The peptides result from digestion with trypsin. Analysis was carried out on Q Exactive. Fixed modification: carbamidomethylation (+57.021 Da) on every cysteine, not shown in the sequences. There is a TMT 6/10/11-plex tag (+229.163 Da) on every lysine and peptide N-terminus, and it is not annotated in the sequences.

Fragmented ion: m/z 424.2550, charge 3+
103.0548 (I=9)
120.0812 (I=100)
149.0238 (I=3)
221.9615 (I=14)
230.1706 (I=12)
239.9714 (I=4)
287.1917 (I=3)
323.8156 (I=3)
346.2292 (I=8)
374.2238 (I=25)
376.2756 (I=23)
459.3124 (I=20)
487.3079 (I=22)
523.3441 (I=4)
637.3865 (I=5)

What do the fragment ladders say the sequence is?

For the precursor at m/z 424.2550 in charge state 3+, the neutral mass is 1269.743 Da.

Series: y; read from: C-terminus; start: water plus a proton (19.018):
y1 376.2756: +357.2578 = K(+229.16)
y2 523.3441: +147.0685 = F
y 637.3865: +114.0424 = maybe N, or G + G
Delta (MH+ - last y): 633.36 = unidentified residues

In the b series, reading runs from the N-terminus and begins at a proton (1.007):
b1 287.1917: +286.1844 = G with the terminal +229.16
b2 374.2238: +87.0321 = S
b3 487.3079: +113.0841 = L/I

From b 487.3079, y 637.3865 and the neutral mass: 147.06 = F

From these steps alone: GSLF<gap 114.0424>FK. L = Leu or Ile.

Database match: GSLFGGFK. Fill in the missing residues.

The gap of 114.0424 is GG, calculated 114.043.
Peptide mass: 1269.749 Da (calculated).

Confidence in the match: secure
Matched peaks:
F immonium	120.0812
tag ion	230.1706
b1	287.1917
a2	346.2292
b2	374.2238
y1	376.2756
a3	459.3124
b3	487.3079
y2	523.3441
y4	637.3865